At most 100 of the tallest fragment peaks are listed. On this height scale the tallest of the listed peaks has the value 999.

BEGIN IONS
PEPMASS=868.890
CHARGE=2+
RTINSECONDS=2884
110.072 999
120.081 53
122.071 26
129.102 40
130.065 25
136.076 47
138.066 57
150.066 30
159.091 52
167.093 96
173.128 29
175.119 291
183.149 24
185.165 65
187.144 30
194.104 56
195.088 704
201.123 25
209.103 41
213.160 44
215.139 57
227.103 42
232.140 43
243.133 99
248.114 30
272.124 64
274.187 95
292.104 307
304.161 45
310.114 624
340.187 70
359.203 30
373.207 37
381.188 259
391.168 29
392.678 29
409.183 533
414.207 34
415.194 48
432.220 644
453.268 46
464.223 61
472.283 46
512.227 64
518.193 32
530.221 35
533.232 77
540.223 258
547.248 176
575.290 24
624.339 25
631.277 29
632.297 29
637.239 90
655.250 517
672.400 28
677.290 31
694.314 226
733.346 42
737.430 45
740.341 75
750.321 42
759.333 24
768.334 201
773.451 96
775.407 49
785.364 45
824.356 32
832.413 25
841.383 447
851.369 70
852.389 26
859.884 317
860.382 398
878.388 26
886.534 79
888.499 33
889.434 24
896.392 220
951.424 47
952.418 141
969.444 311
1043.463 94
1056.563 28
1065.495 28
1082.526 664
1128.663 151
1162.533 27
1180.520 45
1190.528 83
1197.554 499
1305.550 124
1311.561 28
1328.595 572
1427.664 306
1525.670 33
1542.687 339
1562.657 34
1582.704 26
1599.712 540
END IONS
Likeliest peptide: HGDVMDLQFFDQER (secure)
Elemental formula: C75H109N21O25S
Intensity explained: 84%
Cleavages seen: 13 of 13
Source protein: Nucleoporin Nup43 (NUP43, Q8NFH3)
Residues whose order the peaks leave open: none
Fragment ions: {"H immonium": 110.072, "F immonium": 120.081, "a2": 167.093, "y1": 175.119, "b2": 195.088, "int GDV": 272.124, "b3-H2O": 292.104, "y2": 304.161, "b3": 310.114, "a4": 381.188, "b4-H2O": 391.168, "b4": 409.183, "y3-H2O": 414.207, "y3-NH3": 415.194, "y3": 432.220, "a5": 512.227, "y4-NH3": 530.221, "b5": 540.223, "y4": 547.248, "b6-H2O": 637.239, "b6": 655.250, "y5-NH3": 677.290, "y5": 694.314, "a7": 740.341, "b7-H2O": 750.321, "b7": 768.334, "y6-NH3": 824.356, "y6": 841.383, "precursor-H2O++": 859.884, "precursor-NH3++": 860.382, "b8-H2O": 878.388, "b8": 896.392, "y7-H2O": 951.424, "y7-NH3": 952.418, "y7": 969.444, "b9": 1043.463, "y8-NH3": 1065.495, "y8": 1082.526, "a10": 1162.533, "y9-NH3": 1180.520, "b10": 1190.528, "y9": 1197.554, "b11": 1305.550, "y10-NH3": 1311.561, "y10": 1328.595, "y11": 1427.664, "y12-NH3": 1525.670, "y12": 1542.687, "b13": 1562.657, "y13": 1599.712}

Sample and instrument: The biological source of the sample is Homo sapiens. Fragment ions were generated by HCD.